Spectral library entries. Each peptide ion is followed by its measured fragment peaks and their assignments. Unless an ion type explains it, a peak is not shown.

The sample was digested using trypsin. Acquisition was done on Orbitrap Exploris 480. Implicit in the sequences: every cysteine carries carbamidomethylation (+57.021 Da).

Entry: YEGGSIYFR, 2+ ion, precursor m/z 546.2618
BEGIN PEAKS
120.081 424 "Imm-F"
136.076 999 "Imm-Y"
158.092 154 "y1-17"
175.119 628 "y1"
265.119 315 "a2"
485.251 112 "y3"
742.386 110 "y6"
799.407 930 "y7"
928.451 323 "y8"
END PEAKS
Confidence: 99%

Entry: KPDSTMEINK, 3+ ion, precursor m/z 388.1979
BEGIN PEAKS
129.102 999 "y1-18"
130.086 260 "y1-17"
147.113 442 "y1"
226.155 189 "b2"
244.130 110 "y2-17"
261.156 417 "y2"
323.171 94 "b3-18"
341.182 212 "b3"
374.239 223 "y3"
410.204 99 "b4-18"
428.215 124 "b4"
485.273 354 "y4-18"
503.282 509 "y4"
511.251 311 "b5-18"
529.261 572 "b5"
END PEAKS
Confidence: 99%

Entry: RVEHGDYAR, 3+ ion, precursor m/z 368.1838
BEGIN PEAKS
110.071 983 "Imm-H"
112.087 56 "Imm-R-17"
136.076 120 "Imm-Y"
158.092 51 "y1-17"
175.119 184 "y1"
228.182 49 "a2"
229.130 65 "y2-17"
246.156 83 "y2"
252.638 46 "b4-18^2"
253.129 24 "b4-17^2"
256.177 85 "b2"
336.118 59 "int(GDY)"
357.224 307 "a3"
385.219 962 "b3"
392.192 42 "y3-17"
409.219 517 "y3"
494.283 396 "a4"
507.218 27 "y4-17"
522.282 538 "b4"
524.245 273 "y4"
563.255 24 "y5-18"
564.241 37 "y5-17"
579.298 94 "b5"
581.267 999 "y5"
694.325 391 "b6"
718.327 229 "y6"
829.398 76 "a7"
847.365 36 "y7"
857.386 46 "b7"
1102.537 949 "prec"
END PEAKS
Confidence: 99%